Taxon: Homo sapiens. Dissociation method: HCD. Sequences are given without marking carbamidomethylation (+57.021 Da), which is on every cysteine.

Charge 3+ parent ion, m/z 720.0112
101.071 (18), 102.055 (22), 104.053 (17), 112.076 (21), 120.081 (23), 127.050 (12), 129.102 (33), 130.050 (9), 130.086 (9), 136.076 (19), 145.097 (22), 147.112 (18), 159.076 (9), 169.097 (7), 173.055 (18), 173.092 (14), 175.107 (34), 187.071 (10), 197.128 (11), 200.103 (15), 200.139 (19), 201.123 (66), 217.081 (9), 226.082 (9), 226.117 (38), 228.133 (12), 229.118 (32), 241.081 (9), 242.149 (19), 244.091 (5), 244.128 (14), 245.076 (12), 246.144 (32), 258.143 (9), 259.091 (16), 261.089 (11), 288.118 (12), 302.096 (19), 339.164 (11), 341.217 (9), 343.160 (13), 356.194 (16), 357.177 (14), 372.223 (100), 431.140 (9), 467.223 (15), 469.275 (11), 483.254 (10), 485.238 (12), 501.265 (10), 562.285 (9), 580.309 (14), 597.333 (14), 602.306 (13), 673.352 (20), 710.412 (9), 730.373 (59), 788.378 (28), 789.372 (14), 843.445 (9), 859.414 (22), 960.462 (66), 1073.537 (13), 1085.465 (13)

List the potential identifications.
- GDEEAQVENLITAN(+0.98)ATEPQK (confident)

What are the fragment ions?
Q immonium at 101.071; E immonium at 102.055; y1-H2O at 129.102; y1-NH3 at 130.086; y1 at 147.112; b2 at 173.055; y2-NH3 at 258.143; int TAN(+0.98) at 288.118; b3 at 302.096; int QVE-H2O at 339.164; int NLI at 341.217; int VEN at 343.160; int QVE at 357.177; y3 at 372.223; b4 at 431.140; y4-H2O at 483.254; y4 at 501.265; y5 at 602.306; y6 at 673.352; y7 at 788.378; y8 at 859.414; y9 at 960.462; y10 at 1073.537; b10 at 1085.465

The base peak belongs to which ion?
Identity of m/z 372.223: y3 - the last 3 residues (PQK), charge 1+.

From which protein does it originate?
FXYD domain-containing ion transport regulator 6 (FXYD6, Q9H0Q3), residues 73 to 92.

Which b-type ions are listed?
b2, b3, b4 and b10.

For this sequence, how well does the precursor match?
The calculated m/z is 720.0097, so the error is +2.1 ppm.